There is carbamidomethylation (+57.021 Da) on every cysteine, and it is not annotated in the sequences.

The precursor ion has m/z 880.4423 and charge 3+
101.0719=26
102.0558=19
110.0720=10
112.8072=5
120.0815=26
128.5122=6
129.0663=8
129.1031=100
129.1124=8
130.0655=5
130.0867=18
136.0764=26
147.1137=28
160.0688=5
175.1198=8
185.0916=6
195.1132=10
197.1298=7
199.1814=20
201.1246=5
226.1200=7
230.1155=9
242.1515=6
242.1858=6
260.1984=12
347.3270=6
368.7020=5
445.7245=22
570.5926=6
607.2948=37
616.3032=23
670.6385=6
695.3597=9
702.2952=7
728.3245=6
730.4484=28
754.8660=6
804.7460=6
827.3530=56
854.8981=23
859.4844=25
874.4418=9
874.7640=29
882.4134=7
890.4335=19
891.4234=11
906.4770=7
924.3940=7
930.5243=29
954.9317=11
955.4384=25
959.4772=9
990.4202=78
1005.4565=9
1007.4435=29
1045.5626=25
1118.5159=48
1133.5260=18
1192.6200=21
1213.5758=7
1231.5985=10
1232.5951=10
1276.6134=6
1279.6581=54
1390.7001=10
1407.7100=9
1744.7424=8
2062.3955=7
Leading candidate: [Carbamyl]-GEPSREEYKIQSFDAETQQLLK - probable
Modifications: carbamylation on the N-terminus
Chemical formula: C114H179N31O41
Bonds covered: 10 of 21
Precursor neutral mass: 2638.305 Da
Fragment ions: y1-18 = 129.1031, y11 = 1279.6581, y8 = 930.5243, precursor-17(3+) = 874.7640, y1 = 147.1137, y6 = 730.4484, immonium Y = 136.0764, immonium Q = 101.0719, immonium F = 120.0815, y7 = 859.4844, b16(2+) = 955.4384, y9 = 1045.5626, y10 = 1192.6200, immonium E = 102.0558, y1-17 = 130.0867, y2 = 260.1984, b10 = 1232.5951, y12-17 = 1390.7001, y12 = 1407.7100, precursor-18(3+) = 874.4418, y12-18(2+) = 695.3597, immonium R = 129.1124, y15(2+) = 906.4770, b15-17(2+) = 882.4134, y2-18 = 242.1858

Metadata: Taxonomy: Homo sapiens. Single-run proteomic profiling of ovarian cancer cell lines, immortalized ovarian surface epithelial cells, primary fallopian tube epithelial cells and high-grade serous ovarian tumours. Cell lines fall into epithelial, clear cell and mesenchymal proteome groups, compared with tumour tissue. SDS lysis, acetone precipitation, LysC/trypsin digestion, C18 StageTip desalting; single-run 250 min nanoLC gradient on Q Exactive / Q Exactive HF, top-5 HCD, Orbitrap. Conditions of this sample: material: cell line; strain: OVCA433. Enzymatic digestion was performed using trypsin. Fragmentation by HCD.